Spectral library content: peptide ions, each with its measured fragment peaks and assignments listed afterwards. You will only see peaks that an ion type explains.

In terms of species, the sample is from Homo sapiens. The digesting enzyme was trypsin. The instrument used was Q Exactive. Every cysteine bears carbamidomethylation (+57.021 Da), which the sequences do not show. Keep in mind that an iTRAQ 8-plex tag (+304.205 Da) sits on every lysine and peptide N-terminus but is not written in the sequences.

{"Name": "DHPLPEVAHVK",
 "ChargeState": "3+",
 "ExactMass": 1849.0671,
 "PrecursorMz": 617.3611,
 "mz": [102.055, 110.072, 279.151, 305.209, 326.168, 327.678, 344.225, 384.220, 420.236, 451.315, 497.265, 529.300, 542.323, 550.384, 557.295, 687.444, 739.438, 758.482, 767.429, 1083.636],
 "RelativeIntensity": [48, 999, 55, 124, 49, 47, 69, 49, 282, 336, 48, 87, 53, 126, 289, 78, 46, 39, 105, 36],
 "assignment": ["imm. E", "imm. H", "b2^2+", "tag ion", "internal PEV", "b3^2+", "y3^2+", "b4^2+", "b1", "y1", "b6^2+", "a2", "y7^2+", "y2", "b2", "y3", "a4", "y4", "b4", "y7"]}
Estimated probability: 0.99

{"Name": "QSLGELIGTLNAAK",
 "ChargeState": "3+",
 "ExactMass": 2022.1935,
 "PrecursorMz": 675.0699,
 "mz": [102.055, 158.092, 159.077, 186.088, 187.072, 228.134, 300.153, 305.209, 345.709, 433.268, 451.316, 502.290, 520.300, 522.353, 593.393, 605.389, 615.373, 633.385, 690.407, 707.434, 791.456, 819.448, 904.535, 932.532, 978.590, 1045.614, 1102.642, 1185.676],
 "RelativeIntensity": [110, 63, 73, 84, 103, 101, 58, 185, 52, 363, 649, 77, 184, 553, 238, 51, 81, 210, 255, 360, 81, 999, 103, 784, 66, 195, 97, 108],
 "assignment": ["imm. E", "internal NA-CO", "internal GT", "internal NA", "internal GE", "internal LN", "internal LGE", "tag ion", "y4-NH3^2+", "b1", "y1", "b2-H2O", "b2", "y2", "y3", "a3", "b3-H2O", "b3", "b4", "y4", "a5", "b5", "y6-NH3", "b6", "y7", "b7", "b8", "b9-H2O"]}
Estimated probability: 0.99

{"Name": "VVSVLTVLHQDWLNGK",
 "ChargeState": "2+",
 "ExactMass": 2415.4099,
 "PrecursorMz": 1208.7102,
 "mz": [110.072, 305.209, 376.283, 404.278, 451.316, 475.351, 503.348, 508.336, 572.369, 590.379, 622.378, 661.452, 671.436, 689.448, 735.462, 748.438, 802.532, 885.567, 903.586, 921.544, 984.639, 1002.648, 1036.561, 1115.731, 1164.613, 1301.678, 1414.760, 1614.859],
 "RelativeIntensity": [135, 263, 154, 999, 152, 61, 335, 195, 207, 294, 100, 56, 213, 265, 63, 69, 231, 207, 107, 90, 178, 88, 47, 105, 63, 93, 63, 43],
 "assignment": ["imm. H", "tag ion", "a1", "b1", "y1", "a2", "b2", "y2", "b3-H2O", "b3", "y3", "a4", "b4-H2O", "b4", "y4", "b11^2+", "b5", "b6-H2O", "b6", "y5", "b7-H2O", "b7", "y6", "b8", "y7", "y8", "y9", "y11"]}
Estimated probability: 0.99